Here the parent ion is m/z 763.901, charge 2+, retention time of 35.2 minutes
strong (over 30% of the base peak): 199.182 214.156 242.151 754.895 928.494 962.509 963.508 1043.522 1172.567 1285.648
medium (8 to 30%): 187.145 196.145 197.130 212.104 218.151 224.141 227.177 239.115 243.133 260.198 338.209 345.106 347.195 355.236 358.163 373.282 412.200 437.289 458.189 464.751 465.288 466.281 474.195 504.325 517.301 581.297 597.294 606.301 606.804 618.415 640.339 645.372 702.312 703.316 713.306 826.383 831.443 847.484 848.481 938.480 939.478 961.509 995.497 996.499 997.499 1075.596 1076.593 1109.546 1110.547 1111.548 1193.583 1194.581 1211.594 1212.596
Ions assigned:
- y(2) +AK, 218.151
- y(3) +E, 347.195
- y(5) +GI, 517.301
- y(7) +WQ, 831.443
- y(8) +P, 928.494
- y(8)^2+, 464.751
- y(9) +D, 1043.522
- y(10) +E, 1172.567
- y(11) +L, 1285.648
- b(2) +QL, 242.151
- b(3) +L, 355.236
- b(2)-18, 224.141
- b(3)-17, 338.209
- b(5)-18, 581.297
- a(2), 214.156
- prec-18^2+, 754.895
- LED internal, 358.163
- PWQ internal, 412.200
Plausible peptides:
#1 QLLEDPWQGIEAK, 99%
Modifications: none | Molecular formula: C69H107N17O22 | Monoisotopic mass: 1525.7777 Da | Matched intensity: 39% | Backbone bonds with an ion: 8 of 12 | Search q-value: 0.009 | Neutral mass: 1525.787 Da | Residues the ladder does not order: Q1-L2, W7-Q8, G9-I10, A12-K13

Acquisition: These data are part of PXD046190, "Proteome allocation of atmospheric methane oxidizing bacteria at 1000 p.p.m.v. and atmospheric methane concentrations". The study's record names Methylocystis rosea SV97 and Methylocapsa palsarum. The sample: strain: MG08; material: cells from filter culture. The peptides result from digestion with trypsin. Data were collected with HCD fragmentation on Orbitrap Exploris 480.